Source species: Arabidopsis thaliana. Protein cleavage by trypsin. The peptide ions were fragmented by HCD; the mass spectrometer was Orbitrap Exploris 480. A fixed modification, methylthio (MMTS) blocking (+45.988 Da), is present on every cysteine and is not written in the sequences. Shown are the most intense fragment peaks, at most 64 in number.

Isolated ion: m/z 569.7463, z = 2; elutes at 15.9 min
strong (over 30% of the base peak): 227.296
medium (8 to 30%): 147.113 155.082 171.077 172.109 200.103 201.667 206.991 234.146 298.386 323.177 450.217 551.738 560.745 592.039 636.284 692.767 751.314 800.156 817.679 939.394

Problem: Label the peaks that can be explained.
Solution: y1+ = 147.113 | a2+ = 172.109 | b2+ = 200.103 | y2+ = 234.146 | y4+ = 450.217 | parent-H2O++ = 560.745 | y6+ = 636.284 | y7+ = 751.314 | y9+ = 939.394

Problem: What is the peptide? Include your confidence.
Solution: QASTDGESESK
Est. probability: 99%

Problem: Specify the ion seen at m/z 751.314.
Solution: The peak at m/z 751.314 comes from y7+, that is, the last 7 residues (DGESESK), charge 1+.

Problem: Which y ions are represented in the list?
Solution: y1, y2, y4, y6, y7 and y9.

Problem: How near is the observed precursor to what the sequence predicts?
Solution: Calculation gives m/z 569.7466, hence an error of -0.5 ppm.

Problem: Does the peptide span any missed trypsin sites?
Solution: Zero missed sites.